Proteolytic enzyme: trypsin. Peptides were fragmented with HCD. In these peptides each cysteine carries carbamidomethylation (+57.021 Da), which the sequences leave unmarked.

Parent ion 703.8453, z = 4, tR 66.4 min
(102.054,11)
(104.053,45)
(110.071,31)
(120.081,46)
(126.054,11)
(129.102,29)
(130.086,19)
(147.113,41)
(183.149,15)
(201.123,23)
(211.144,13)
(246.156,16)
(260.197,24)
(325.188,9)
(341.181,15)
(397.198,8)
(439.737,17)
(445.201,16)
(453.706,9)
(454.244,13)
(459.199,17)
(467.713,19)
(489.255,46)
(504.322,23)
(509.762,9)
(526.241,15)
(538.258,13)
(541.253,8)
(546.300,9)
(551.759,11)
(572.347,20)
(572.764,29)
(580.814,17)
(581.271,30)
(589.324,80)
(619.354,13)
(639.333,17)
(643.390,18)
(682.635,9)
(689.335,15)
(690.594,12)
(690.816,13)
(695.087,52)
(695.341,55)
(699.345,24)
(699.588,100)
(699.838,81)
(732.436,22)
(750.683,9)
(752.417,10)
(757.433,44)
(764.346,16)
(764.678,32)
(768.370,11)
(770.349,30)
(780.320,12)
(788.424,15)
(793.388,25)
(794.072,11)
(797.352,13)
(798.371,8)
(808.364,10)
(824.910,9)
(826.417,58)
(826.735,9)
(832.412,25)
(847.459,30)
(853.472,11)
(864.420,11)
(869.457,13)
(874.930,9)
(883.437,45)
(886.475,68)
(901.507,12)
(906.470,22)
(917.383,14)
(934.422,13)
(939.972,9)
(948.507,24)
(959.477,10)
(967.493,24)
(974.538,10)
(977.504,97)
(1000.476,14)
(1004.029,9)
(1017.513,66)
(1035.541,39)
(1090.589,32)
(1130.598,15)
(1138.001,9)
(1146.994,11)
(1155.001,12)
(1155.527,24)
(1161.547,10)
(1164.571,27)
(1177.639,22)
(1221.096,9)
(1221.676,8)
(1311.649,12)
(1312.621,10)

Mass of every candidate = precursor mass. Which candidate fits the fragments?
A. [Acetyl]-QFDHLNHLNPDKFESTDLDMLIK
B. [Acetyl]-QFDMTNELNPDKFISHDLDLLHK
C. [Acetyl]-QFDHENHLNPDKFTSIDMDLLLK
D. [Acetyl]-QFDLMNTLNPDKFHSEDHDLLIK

Choose A, [Acetyl]-QFDHLNHLNPDKFESTDLDMLIK.

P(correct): 0.99
What each peak is: 147.113: y1; 260.197: y2; 504.322: y4; 619.354: y5; 732.436: y6; 847.459: y7; 948.507: y8; 1035.541: y9; 1164.571: y10; 1311.649: y11; 826.417: y14++; 883.437: y15++; 939.972: y16++; 794.072: y20+++; 832.412: y21+++; 797.352: b6; 934.422: b7; 467.713: b7++; 1161.547: b9; 581.271: b9++; 770.349: b19+++; 129.102: y1-H2O; 130.086: y1-NH3; 1017.513: y9-H2O; 509.762: y9-NH3++; 874.930: y15-NH3++; 780.320: b6-NH3; 917.383: b7-NH3; 459.199: b7-NH3++; 572.764: b9-NH3++; 699.345: precursor-H2O++++; 699.588: precursor-NH3++++; 325.188: LNP internal; 341.181: PDK internal; 102.054: imm E; 104.053: imm M; 110.071: imm H; 120.081: imm F; 699.838: precursor-NH3++++ 13C